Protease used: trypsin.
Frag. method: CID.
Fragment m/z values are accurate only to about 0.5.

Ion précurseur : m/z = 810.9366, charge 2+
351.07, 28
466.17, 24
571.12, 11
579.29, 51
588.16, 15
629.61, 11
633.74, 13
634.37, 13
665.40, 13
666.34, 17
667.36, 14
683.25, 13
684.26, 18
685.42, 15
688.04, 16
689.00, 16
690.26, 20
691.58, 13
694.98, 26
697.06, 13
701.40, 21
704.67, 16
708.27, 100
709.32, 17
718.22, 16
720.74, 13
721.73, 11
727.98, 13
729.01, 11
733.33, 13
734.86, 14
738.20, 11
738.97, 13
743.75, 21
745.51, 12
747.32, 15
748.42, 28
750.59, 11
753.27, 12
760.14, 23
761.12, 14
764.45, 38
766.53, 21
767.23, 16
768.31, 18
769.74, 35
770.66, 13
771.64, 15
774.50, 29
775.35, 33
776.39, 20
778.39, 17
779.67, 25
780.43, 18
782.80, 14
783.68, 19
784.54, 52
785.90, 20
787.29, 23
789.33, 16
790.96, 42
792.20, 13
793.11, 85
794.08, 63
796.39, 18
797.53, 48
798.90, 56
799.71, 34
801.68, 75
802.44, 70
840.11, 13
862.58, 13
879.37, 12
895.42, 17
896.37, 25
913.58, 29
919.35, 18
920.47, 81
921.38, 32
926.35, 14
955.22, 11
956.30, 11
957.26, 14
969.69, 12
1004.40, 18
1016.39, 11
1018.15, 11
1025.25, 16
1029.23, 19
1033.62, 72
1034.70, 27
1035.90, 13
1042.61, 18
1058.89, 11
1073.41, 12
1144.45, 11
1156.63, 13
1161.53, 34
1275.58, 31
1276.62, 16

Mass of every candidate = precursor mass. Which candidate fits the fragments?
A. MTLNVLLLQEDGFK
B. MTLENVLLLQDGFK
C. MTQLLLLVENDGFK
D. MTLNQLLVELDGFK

MTLNQLLVELDGFK, labeled D. b and y ions matched in the spectrum: 7 for A, 7 for B, 7 for C and 14 for D.

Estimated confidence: secure, 99%
Fragment matches:
* 708.27 = y6
* 920.47 = y8
* 801.68 = p-H2O++
* 1033.62 = y9
* 579.29 = y5
* 1161.53 = y10
* 921.38 = y8 isotope
* 1275.58 = y11
* 913.58 = b8
* 351.07 = y3
* 1034.70 = y9 isotope
* 466.17 = y4
* 701.40 = b6
* 796.39 = b7-H2O
* 1042.61 = b9
* 684.26 = b6-NH3
* 895.42 = b8-H2O
* 709.32 = y6 isotope
* 1276.62 = y11 isotope
* 588.16 = b5
* 683.25 = b6-H2O
* 745.51 = y13++
* 571.12 = b5-NH3